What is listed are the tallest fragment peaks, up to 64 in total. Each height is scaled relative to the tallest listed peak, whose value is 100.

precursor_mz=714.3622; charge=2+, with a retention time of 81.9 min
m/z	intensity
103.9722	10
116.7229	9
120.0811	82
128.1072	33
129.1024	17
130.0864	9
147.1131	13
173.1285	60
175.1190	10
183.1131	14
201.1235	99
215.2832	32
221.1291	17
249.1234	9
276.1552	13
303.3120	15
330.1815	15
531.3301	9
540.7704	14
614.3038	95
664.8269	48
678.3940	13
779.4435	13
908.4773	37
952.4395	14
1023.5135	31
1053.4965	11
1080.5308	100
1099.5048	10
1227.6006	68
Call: VTFGN[Deamidated]ETFRVEK
Certainty: 99%
PTMs: deamidation on N5 | Calculated monoisotopic mass: 1426.7092 Da | Intensity explained: 86%
Peak labels: y9 1080.5308 | b2 201.1235 | y10++ 614.3038 | F immonium 120.0811 | y10 1227.6006 | a2 173.1285 | y11++ 664.8269 | y7 908.4773 | y8 1023.5135 | internal-TF-CO 221.1291 | y1-H2O 129.1024 | b3-H2O 330.1815 | b2-H2O 183.1131 | y9++ 540.7704 | y5 678.3940 | y6 779.4435 | y1 147.1131 | y2 276.1552 | b9 1053.4965 | y4 531.3301 | internal-TF 249.1234 | y1-NH3 130.0864

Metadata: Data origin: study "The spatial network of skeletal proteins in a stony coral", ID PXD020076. Organism: Stylophora pistillata. Recorded for this sample: material: skeleton (cleaned skeletal powder); treatment: BS3 cross-linking; extract: EDTA-soluble skeletal organic matrix. Protein digestion was performed with trypsin. The mass spectrometer used for acquisition was Q Exactive HF.